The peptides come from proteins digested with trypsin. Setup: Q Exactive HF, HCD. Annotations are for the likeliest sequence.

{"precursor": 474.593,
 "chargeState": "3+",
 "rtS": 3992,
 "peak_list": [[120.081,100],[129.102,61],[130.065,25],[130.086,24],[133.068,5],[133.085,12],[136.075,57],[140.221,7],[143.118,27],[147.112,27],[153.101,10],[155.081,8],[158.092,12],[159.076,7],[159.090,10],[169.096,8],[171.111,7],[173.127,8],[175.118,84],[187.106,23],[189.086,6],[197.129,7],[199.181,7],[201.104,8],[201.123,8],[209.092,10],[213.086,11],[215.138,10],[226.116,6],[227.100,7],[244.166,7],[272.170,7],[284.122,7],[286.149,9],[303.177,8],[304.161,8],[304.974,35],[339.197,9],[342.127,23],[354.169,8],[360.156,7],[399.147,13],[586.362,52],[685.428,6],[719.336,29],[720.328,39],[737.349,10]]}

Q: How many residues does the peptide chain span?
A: The peptide has 13 residues.

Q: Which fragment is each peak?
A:
175.118: y1
303.177: y2
586.362: y5
685.428: y6
226.116: b2
339.197: b3
737.349: b7
158.092: y1-NH3
286.149: y2-NH3
209.092: b2-NH3
719.336: b7-H2O
720.328: b7-NH3
284.122: GPE internal
342.127: PED internal
399.147: GPED internal

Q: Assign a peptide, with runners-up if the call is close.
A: QPIGPEDVLGLQR
Estimated probability: 99%

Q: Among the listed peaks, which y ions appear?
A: y1, y2, y5 and y6.

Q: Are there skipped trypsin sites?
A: None.

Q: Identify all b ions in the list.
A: b2, b3 and b7.

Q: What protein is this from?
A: Protein unc-119 homolog A (Unc119, Q9Z2R6), residues 58 to 70.